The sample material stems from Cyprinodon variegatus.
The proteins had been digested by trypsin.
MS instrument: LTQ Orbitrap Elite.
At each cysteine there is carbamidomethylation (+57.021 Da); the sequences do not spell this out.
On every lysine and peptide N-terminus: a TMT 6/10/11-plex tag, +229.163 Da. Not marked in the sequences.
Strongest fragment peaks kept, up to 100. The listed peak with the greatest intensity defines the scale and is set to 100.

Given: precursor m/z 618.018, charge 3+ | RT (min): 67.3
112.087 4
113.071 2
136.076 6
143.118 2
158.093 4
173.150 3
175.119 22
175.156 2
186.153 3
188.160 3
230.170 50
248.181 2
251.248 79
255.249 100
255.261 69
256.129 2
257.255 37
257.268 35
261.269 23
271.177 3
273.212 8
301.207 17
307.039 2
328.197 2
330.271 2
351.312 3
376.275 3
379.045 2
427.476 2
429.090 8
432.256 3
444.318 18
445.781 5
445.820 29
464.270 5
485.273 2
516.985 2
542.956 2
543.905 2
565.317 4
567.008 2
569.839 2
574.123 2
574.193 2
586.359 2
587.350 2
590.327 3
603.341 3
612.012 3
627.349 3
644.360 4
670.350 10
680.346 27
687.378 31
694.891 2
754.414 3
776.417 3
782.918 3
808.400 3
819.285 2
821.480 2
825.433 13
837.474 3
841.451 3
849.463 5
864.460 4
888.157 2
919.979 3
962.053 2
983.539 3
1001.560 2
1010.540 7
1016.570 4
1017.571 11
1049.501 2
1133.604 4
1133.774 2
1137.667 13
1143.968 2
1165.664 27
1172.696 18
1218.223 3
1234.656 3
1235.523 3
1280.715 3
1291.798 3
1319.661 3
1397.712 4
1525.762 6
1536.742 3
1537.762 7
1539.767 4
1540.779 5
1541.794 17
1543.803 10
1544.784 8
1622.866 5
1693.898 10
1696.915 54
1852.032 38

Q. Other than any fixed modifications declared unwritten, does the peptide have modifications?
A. Modifications to report: none.

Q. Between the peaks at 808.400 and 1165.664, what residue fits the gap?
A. Between the peaks lies a gap of 357.264, matching lysine (K) with a TMT 6/10/11-plex tag, for which the residue mass is 357.258.

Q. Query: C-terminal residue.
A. Residue: arginine (R).

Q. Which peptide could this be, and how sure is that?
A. AYTDQKPGTSGLR (99%)

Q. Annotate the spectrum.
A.
immonium R-NH3: 112.087
immonium Y: 136.076
y1-NH3: 158.093
y1: 175.119
whole tag: 230.170
int PGT: 256.129
y2-NH3: 271.177
a1: 273.212
b1: 301.207
y3-NH3: 328.197
y4: 432.256
b2: 464.270
b3: 565.317
y6: 590.327
precursor-H2O 3+: 612.012
y10 2+: 644.360
y7-NH3: 670.350
b4: 680.346
y7: 687.378
y11 2+: 694.891
b10 2+: 754.414
y12 2+: 776.417
b11 2+: 782.918
b5: 808.400
a6: 1137.667
b6: 1165.664
y9: 1172.696
precursor: 1852.032

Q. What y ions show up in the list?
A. y1, y4, y6, y7, y9, y10, y11 and y12.

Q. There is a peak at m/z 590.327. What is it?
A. The peak at m/z 590.327 comes from y6, that is, the last 6 residues (GTSGLR), charge 1+.

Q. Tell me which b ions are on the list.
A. b1, b2, b3, b4, b5, b6, b10 and b11.